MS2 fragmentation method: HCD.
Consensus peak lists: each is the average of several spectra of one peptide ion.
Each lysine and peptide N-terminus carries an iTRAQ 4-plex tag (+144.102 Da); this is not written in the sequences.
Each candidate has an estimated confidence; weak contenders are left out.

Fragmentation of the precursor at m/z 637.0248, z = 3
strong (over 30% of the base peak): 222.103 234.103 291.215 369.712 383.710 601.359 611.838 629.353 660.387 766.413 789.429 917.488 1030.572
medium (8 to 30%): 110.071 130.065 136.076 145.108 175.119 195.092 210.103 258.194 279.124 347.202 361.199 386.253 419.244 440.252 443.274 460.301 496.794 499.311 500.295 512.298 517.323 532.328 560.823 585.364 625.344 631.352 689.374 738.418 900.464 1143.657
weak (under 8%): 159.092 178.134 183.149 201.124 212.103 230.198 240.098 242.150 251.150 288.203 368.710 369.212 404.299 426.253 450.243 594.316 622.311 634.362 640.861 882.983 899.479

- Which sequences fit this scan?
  {"LQGWHILQEQIMLR": "99%"}

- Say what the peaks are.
  110.071 imm H, 145.108 whole tag, 159.092 imm W, 175.119 y1, 230.198 a1, 242.150 int. LQ, 251.150 int. HI, 258.194 b1, 288.203 y2, 383.710 b5++, 386.253 b2, 419.244 y3, 440.252 b6++, 443.274 b3, 450.243 y7-H2O++, 496.794 b7++, 532.328 y4, 560.823 b8++, 601.359 a4, 625.344 b9++, 629.353 b4, 631.352 precursor-NH3+++, 640.861 y10++, 660.387 y5, 689.374 b10++, 738.418 a5, 766.413 b5, 789.429 y6, 899.479 y7-H2O, 900.464 y7-NH3, 917.488 y7, 1030.572 y8, 1143.657 y9